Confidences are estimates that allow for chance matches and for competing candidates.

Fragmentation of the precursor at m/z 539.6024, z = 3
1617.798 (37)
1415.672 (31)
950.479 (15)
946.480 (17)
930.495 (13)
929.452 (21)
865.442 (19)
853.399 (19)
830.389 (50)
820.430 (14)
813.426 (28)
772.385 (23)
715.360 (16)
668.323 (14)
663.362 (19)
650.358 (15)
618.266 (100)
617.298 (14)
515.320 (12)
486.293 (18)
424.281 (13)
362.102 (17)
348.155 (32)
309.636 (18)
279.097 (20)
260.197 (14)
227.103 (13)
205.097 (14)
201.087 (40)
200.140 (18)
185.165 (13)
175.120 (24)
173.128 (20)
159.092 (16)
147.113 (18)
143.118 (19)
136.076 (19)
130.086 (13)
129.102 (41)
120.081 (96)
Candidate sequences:
1) FAQAQAAVDDNPEIK (prob. 99%)
Elemental formula: C70H109N19O25
Mass error: +0.7 ppm
Bonds covered: 7 of 14
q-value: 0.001
From protein: Aldehyde dehydrogenase domain-containing protein (NEMVEDRAFT_v1g179476, A7RLS5)
Position in protein: 27-41
Observed mass: 1615.785 Da
Specificity: one end was not made by the enzyme
Stretches of unproven order: F1-A6, D10-N11, P12-E13
What each peak is: 147.113 [y1+ +K]; 260.197 [y2+ +I]; 486.293 [y4+ +PE]; 715.360 [y6+ +DN]; 830.389 [y7+ +D]; 929.452 [y8+ +V]; 617.298 [b6+]; 129.102 [y1-H2O+]; 130.086 [y1-NH3+]; 120.081 [F immonium]

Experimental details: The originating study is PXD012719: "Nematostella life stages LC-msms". The sample was prepared from Nematostella vectensis. The digesting enzyme was trypsin. Mass spectrometer: Q Exactive. These are deconvoluted peaks, so an ion of higher charge, the precursor included, can appear at its 1+ m/z.